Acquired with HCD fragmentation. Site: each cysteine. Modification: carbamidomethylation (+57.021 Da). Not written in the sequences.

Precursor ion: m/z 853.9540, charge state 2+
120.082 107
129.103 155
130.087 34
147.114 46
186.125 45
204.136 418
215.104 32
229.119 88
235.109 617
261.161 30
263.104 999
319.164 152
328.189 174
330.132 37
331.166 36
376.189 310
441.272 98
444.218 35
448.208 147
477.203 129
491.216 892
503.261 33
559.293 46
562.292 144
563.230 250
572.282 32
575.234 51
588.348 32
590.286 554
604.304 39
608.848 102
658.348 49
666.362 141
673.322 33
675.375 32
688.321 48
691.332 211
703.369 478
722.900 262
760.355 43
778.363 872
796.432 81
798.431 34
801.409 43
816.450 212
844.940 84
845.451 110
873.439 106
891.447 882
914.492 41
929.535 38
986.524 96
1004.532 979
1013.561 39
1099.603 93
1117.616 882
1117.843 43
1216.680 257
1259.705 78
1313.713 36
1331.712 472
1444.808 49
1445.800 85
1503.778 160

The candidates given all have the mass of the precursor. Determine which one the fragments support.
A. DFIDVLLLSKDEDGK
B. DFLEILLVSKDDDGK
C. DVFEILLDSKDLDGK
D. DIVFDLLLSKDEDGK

A, DFIDVLLLSKDEDGK. A count of matched b and y ions gives 26 for A, 11 for B, 11 for C and 19 for D.

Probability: 99%
Peak identities: 120.082 [imm. F], 129.103 [y1-H2O], 130.087 [y1-NH3], 147.114 [y1], 186.125 [y2-H2O], 204.136 [y2], 215.104 [internal DV], 229.119 [internal ID], 235.109 [a2], 261.161 [internal FI], 263.104 [b2], 319.164 [y3], 328.189 [internal IDV], 331.166 [internal SKD], 376.189 [b3], 441.272 [internal IDVL], 448.208 [y4], 491.216 [b4], 562.292 [a5], 563.230 [y5], 572.282 [b5-H2O], 590.286 [b5], 608.848 [y11(2+)], 666.362 [y12(2+)], 673.322 [y6-H2O], 675.375 [a6], 691.332 [y6], 703.369 [b6], 722.900 [y13(2+)], 760.355 [y7-H2O], 778.363 [y7], 796.432 [y14(2+)], 816.450 [b7], 844.940 [precursor-H2O(2+)], 845.451 [precursor-NH3(2+)], 873.439 [y8-H2O], 891.447 [y8], 929.535 [b8], 986.524 [y9-H2O], 1004.532 [y9], 1099.603 [y10-H2O], 1117.616 [y10], 1216.680 [y11], 1259.705 [b11], 1313.713 [y12-H2O], 1331.712 [y12], 1444.808 [y13], 1445.800 [y13 iso1], 1503.778 [b13]